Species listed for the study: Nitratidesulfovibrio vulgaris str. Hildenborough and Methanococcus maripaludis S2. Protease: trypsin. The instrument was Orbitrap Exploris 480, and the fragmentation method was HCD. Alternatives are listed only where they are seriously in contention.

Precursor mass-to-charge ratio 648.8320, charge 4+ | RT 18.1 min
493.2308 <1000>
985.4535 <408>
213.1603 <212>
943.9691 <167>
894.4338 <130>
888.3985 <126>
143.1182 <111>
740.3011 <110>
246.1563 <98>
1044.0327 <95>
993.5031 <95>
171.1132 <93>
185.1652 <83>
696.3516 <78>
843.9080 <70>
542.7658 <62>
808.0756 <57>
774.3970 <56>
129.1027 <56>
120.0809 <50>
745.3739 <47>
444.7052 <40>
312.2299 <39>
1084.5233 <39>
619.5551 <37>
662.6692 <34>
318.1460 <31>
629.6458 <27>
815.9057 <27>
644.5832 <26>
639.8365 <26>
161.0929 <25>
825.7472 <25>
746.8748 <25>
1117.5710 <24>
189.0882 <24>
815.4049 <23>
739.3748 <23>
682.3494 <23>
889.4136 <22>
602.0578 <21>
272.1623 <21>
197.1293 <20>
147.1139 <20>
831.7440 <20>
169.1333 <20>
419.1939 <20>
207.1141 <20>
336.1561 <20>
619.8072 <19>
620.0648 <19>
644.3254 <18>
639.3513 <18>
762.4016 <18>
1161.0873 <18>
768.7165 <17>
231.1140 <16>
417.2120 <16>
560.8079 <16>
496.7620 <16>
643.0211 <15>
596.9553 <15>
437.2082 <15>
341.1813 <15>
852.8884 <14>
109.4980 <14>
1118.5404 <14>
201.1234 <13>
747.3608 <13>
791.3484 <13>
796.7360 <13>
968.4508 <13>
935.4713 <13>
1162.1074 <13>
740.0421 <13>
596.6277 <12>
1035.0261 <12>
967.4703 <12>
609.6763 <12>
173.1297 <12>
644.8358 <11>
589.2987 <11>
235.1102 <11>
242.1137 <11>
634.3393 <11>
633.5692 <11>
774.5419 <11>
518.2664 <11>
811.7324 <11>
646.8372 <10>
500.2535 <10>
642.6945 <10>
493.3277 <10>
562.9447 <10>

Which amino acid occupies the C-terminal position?
Lysine (K)

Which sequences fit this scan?
- VATSFTVVTGHEAGDKTEKEMQVK (prob. 0.99)

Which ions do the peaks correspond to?
imm F 120.08 | y1-H2O 129.10 | a2 143.12 | y1 147.11 | b2 171.11 | b3 272.16 | int. TSF-H2O 318.15 | int. TSF 336.16 | b4-H2O 341.18 | int. TSFT 437.21 | y8 2+ 496.76 | y9 2+ 560.81 | y15 3+ 562.94 | b6-H2O 589.30 | y16 3+ 596.63 | y17 3+ 629.65 | precursor-H2O 4+ 644.33 | precursor-NH3 4+ 644.58 | precursor-NH3 4+ isotope 644.84 | y11 2+ 646.84 | y18 3+ 662.67 | y12 2+ 682.35 | y19 3+ 696.35 | y20 3+ 745.37 | y13 2+ 746.87 | y21 3+ 774.40 | y22 3+ 808.08 | y14 2+ 815.40 | y14 2+ isotope 815.91 | y23 3+ 831.74 | y15 2+ 843.91 | y16 2+ 894.43 | y17-NH3 2+ 935.47 | y17 2+ 943.97 | y18 2+ 993.50 | y19-H2O 2+ 1035.03 | y19 2+ 1044.03 | y20 2+ 1117.57 | y21 2+ 1161.09
Probably mixed in: VIVPPANNMDAR, charge 2, m/z 648.84; its peaks: b2 213.16 | y2 246.16 | b3 312.23 | y7 791.35 | y8 888.40 | y9 985.45 | y10 1084.52